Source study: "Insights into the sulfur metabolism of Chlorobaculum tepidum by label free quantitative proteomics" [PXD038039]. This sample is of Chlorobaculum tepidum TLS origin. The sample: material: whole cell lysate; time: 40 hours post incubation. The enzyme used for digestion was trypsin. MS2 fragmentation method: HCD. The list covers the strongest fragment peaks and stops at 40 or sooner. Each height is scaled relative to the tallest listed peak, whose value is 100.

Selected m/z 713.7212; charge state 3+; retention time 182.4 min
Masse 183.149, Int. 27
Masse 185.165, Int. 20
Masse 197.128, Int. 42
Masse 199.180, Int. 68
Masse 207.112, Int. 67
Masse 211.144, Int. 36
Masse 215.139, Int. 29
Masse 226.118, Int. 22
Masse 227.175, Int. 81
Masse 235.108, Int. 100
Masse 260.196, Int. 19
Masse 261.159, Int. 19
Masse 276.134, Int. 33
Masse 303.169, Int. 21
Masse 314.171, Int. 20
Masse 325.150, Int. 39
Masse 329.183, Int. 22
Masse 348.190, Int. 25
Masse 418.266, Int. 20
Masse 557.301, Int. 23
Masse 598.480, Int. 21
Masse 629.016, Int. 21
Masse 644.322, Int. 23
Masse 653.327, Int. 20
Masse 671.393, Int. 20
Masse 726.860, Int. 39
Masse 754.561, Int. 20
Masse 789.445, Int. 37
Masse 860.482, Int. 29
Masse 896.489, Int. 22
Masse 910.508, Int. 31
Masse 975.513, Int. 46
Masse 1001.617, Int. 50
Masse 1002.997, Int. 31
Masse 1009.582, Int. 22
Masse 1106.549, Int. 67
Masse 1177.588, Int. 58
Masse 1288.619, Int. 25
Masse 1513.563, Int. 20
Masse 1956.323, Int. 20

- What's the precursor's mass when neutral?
  The m/z less the proton mass (1.00728), all multiplied by 3, is 2138.142 Da.

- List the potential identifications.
  YAILLIFQAMDAAGKDSAIK (99%)

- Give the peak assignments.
  int(IL-28) at 199.18, a2 at 207.11, int(IL) at 227.18, b2 at 235.11, y2 at 260.20, int(IF) at 261.16, int(FQ) at 276.13, b3 at 348.19, y4 at 418.27, y13-18^2 at 644.32, y13^2 at 653.33, y14^2 at 726.86, y8 at 789.45, y9 at 860.48, y17^2 at 896.49, y10 at 975.51, y11 at 1106.55, y12 at 1177.59, y13-17 at 1288.62

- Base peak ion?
  Identity of m/z 235.108: b2 - the first 2 residues (YA), charge 1+.

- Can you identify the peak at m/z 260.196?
  At m/z 260.196 the ion is y2, which denotes the last 2 residues (IK), charge 1+.

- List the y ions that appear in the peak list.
  y2, y4, y8, y9, y10, y11, y12, y13, y14 and y17.

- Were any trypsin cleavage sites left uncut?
  The enzyme failed to cut after K15, giving a count of 1.